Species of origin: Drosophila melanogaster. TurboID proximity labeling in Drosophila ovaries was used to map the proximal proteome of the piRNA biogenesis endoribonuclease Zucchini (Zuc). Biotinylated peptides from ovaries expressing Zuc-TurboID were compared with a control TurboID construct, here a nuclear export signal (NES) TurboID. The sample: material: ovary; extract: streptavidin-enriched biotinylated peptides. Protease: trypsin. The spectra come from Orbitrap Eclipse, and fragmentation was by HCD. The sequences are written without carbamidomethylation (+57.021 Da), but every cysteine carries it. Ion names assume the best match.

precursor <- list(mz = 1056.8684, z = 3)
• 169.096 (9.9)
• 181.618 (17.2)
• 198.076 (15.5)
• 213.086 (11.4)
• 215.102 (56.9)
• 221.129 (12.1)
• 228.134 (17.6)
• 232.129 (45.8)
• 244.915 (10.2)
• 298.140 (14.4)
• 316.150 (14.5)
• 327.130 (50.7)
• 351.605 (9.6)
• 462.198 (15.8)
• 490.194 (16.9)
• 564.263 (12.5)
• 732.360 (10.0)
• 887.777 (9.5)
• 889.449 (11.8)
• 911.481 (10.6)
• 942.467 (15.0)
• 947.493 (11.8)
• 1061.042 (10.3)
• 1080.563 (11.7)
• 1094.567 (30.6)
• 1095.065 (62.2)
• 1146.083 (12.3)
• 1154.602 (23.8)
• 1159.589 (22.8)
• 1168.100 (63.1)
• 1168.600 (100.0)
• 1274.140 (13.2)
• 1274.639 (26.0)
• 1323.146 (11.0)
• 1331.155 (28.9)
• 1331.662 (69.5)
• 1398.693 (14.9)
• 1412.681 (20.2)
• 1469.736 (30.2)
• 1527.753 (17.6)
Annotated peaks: y2+ +NV (232.129), b2+ +VD (215.102), b3+ +T (316.150), b5+ +FT (564.263), b19++ (1094.567), b20++ +F (1168.100), b22++ +PD (1274.140), b23++ +N (1331.155), b24++ +Y (1412.681), b3-H2O+ (298.140), b7-H2O+ (732.360), b20-NH3++ (1159.589), internal PDN (327.130), internal PDNY (490.194), b19++ isotope (1095.065), b20++ isotope (1168.600), b22++ isotope (1274.639), b23++ isotope (1331.662)
Top candidate: VDTFTSVYKKLTGRDVTFEFPDNYLNV, probable, 90%
Formula: C146H218N34O45 | Monoisotopic mass: 3167.5815 Da | Precursor error: +0.6 ppm | Explained intensity: 68% | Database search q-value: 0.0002 | Protein: Small ribosomal subunit protein eS7 (RpS7, Q9VA91) | Measured neutral mass: 3167.583 Da